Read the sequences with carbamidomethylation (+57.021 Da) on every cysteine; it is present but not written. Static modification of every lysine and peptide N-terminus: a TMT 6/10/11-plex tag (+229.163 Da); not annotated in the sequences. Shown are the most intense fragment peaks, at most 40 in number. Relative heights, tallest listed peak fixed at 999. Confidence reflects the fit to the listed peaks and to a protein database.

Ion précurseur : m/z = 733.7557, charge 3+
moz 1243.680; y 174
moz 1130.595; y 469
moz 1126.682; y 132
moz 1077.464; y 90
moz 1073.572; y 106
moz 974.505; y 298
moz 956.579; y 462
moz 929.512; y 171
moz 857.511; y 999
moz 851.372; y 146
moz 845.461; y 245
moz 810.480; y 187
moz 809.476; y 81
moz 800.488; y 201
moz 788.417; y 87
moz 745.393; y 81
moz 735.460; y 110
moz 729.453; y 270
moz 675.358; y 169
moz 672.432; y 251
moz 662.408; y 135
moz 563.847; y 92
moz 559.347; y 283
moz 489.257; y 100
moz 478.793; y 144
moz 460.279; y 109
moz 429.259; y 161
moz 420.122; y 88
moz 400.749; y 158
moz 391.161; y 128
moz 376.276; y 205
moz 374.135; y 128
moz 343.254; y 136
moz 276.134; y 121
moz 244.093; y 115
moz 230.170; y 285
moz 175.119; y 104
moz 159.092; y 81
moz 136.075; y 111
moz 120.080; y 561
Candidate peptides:
1. MVVIGAGVIGVELGSVWQR, 99%
Molecular formula: C97[13C]4H168N25[15N]O26S; Matched intensity: 59%; Bond coverage: 14 of 18; Taxon: Felis catus; Precursor neutral mass: 2198.245 Da; Stretches of unproven order: M1-V2, L13-G14, S15-V16, W17-Q18
Ion assignments: imm W = 159.092, y_1 = 175.119, cleaved tag = 230.170, b_2 = 460.279, y_3 = 489.257, b_3 = 559.347, b_4 = 672.432, y_5 = 675.358, b_5 = 729.453, b_6 = 800.488, y_7 = 845.461, b_7 = 857.511, b_8 = 956.579, y_8 = 974.505, y_9 = 1073.572, b_10 = 1126.682, y_10 = 1130.595, y_11 = 1243.680

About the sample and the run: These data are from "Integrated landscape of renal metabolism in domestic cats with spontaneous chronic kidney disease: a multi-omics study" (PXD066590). Source species: Felis catus. Experimental condition: material: kidney medulla. The proteins had been digested by trypsin. Analysis was carried out on Orbitrap Fusion Lumos.